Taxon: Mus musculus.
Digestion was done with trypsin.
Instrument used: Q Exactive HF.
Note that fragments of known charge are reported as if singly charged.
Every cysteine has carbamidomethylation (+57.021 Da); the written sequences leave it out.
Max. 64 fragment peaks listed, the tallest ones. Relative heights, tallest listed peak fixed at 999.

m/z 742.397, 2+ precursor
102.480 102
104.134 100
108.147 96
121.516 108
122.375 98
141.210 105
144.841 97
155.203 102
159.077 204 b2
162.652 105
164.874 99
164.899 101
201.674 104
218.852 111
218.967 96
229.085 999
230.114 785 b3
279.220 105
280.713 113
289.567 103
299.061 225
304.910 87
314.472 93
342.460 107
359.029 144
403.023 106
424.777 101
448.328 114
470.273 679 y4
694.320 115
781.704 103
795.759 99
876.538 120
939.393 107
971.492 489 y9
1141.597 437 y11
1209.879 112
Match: TGAIGLGTQSQPPTR
Confidence: fairly confident, 90%
Could also be: -
PTMs: none
Molecular formula: C62H106N20O22
Matched intensity: 37%
Bonds covered: 5 of 14
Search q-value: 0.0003
Taxon: Mus musculus
Observed mass: 1482.779 Da